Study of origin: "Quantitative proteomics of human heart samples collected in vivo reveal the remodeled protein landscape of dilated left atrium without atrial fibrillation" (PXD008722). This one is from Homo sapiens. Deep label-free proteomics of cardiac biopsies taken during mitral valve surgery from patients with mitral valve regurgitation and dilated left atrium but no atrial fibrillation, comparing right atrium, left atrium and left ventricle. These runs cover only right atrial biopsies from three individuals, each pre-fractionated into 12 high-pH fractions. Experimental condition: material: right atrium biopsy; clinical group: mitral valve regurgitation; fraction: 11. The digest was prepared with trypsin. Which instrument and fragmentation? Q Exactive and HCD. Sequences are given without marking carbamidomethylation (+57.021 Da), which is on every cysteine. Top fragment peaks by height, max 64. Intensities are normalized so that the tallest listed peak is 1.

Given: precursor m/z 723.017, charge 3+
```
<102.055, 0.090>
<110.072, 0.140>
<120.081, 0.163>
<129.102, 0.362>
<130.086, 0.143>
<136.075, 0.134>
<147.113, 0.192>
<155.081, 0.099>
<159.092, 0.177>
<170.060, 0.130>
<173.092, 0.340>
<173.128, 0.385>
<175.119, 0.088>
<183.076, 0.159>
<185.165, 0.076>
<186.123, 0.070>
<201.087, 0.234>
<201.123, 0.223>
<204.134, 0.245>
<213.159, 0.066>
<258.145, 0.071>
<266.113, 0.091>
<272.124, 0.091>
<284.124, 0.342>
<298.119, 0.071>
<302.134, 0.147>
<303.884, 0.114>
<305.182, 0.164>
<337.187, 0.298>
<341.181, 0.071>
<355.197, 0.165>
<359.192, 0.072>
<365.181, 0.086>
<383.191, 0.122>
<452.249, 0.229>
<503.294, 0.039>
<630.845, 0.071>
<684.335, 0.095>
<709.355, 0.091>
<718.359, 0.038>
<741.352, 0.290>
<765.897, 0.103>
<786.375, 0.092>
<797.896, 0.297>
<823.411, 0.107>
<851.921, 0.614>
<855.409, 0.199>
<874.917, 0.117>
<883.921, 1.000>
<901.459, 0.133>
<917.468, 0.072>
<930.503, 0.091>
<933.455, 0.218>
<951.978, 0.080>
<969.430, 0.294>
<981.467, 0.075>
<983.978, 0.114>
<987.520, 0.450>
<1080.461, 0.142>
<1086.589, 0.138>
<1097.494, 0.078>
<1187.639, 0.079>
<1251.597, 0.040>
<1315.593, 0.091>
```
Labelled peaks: 147.113 = y1, 204.134 = y2, 305.182 = y3, 452.249 = y4, 981.467 = y9, 684.335 = y12^2, 741.352 = y13^2, 797.896 = y14^2, 855.409 = y15^2, 883.921 = y16^2, 933.455 = y17^2, 983.978 = y18^2, 201.087 = b2, 302.134 = b3, 129.102 = y1-H2O, 130.086 = y1-NH3, 186.123 = y2-H2O, 917.468 = y9-CH4SO, 709.355 = y13-CH4SO^2, 765.897 = y14-CH4SO^2, 823.411 = y15-CH4SO^2, 851.921 = y16-CH4SO^2, 874.917 = y16-H2O^2, 901.459 = y17-CH4SO^2, 951.978 = y18-CH4SO^2, 183.076 = b2-H2O, 284.124 = b3-H2O, 383.191 = b4-H2O, 102.055 = a1, 173.092 = a2, 155.081 = int(PG), 173.128 = int(TV-CO), 201.123 = int(TV), 258.145 = int(TVG), 272.124 = int(VGD), 120.081 = imm(F)
Shortlist:
1. Q[Deamidated]ATVGDINTERPGM[Oxidation]LDFTGK: toss-up
2. Q[Deamidated]ATVGDINTERP[Oxidation]GMLDFTGK: toss-up
Localization is not certain.
Species: Homo sapiens | Precursor neutral mass: 2166.029 Da